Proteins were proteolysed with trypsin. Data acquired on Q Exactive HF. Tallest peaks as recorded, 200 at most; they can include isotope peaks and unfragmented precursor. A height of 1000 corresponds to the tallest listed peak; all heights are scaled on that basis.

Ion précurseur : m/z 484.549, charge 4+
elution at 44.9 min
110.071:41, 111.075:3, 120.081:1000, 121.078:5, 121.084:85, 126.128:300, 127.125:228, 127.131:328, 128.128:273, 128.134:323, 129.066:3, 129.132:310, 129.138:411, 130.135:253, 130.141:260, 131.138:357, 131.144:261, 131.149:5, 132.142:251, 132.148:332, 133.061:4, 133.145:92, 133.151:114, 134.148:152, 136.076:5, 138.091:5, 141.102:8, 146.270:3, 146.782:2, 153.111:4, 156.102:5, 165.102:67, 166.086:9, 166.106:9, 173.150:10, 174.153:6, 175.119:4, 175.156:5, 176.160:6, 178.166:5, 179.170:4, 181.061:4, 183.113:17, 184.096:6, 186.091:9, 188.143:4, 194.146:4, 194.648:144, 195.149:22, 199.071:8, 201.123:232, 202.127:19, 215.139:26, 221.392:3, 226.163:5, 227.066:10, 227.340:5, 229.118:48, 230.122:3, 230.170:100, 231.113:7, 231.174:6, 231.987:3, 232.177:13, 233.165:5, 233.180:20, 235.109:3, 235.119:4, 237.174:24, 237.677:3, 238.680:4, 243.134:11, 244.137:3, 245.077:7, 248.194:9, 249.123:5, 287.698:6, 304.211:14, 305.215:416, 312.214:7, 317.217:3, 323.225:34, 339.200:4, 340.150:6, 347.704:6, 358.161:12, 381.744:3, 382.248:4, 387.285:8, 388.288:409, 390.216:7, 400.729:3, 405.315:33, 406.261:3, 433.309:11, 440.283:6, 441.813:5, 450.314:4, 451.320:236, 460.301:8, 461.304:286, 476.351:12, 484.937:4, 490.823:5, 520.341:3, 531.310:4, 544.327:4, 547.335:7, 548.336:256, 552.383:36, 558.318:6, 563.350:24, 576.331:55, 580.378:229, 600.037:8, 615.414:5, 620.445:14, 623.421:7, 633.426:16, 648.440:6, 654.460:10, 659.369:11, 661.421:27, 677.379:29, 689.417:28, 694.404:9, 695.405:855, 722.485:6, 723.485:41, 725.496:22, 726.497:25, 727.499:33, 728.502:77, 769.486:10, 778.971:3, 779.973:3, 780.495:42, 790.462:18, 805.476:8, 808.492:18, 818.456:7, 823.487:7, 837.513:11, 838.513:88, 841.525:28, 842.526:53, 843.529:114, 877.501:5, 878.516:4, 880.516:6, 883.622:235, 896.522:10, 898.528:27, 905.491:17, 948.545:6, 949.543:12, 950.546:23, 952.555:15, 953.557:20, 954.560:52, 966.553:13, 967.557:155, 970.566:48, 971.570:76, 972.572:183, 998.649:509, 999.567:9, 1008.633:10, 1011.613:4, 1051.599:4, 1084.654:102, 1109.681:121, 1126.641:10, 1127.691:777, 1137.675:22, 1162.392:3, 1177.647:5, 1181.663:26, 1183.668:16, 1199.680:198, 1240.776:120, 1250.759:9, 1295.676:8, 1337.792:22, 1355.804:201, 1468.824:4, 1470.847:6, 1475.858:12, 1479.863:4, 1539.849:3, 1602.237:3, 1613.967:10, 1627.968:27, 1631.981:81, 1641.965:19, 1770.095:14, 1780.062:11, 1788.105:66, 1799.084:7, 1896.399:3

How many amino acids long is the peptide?
Residues: 8.

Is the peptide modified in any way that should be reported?
Yes, specifically a TMTpro tag on K2, a TMTpro tag on K7 and a TMTpro tag on K8.

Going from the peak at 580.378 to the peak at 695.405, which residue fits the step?
A difference of 115.027 is observed; it matches aspartate (D), residue mass 115.027.

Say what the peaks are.
451.320 y1 +K(tmtpro) | 226.163 y1^2 | 883.622 y2 +K(tmtpro) | 998.649 y3 +D | 1127.691 y4 +E | 1240.776 y5 +L | 1355.804 y6 +D | 1788.105 y7 +K(tmtpro) | 580.378 b2 +FK(tmtpro) | 695.405 b3 +D | 808.492 b4 +L | 433.309 y1-18 | 490.823 y3-18^2 | 1109.681 y4-18 | 1337.792 y6-18 | 1770.095 y7-18 | 563.350 b2-17 | 339.200 b3-18^2 | 552.383 a2 | 780.495 a4 | 201.123 internal-DL-28 | 215.139 internal-LE-28 | 227.066 internal-ED-18 | 229.118 internal-DL | 243.134 internal-LE | 245.077 internal-ED | 340.150 internal-DLE-18 | 358.161 internal-DLE | 520.341 internal-K(tmtpro)D-28 | 548.336 internal-K(tmtpro)D | 659.369 internal-EDK(tmtpro)-18 | 661.421 internal-K(tmtpro)DL | 677.379 internal-EDK(tmtpro) | 790.462 internal-K(tmtpro)DLE | 120.081 F immonium | 305.215 whole tag | 126.128 reporter ion | 127.125 reporter ion | 127.131 reporter ion | 128.128 reporter ion | 128.134 reporter ion | 129.132 reporter ion | 129.138 reporter ion | 130.135 reporter ion | 130.141 reporter ion | 131.138 reporter ion | 131.144 reporter ion | 131.149 reporter ion | 132.142 reporter ion | 132.148 reporter ion | 133.145 reporter ion | 133.151 reporter ion | 134.148 reporter ion | 121.084 F immonium 13C | 202.127 internal-DL-28 13C | 230.122 internal-DL 13C | 244.137 internal-LE 13C

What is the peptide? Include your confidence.
FK(tmtpro)DLEDK(tmtpro)K(tmtpro) (99%)

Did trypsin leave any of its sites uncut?
2, namely after K2 and K7.

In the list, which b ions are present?
b2, b3 and b4.

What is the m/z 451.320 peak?
Identity of m/z 451.320: y1 - the last residue (K), charge 1+.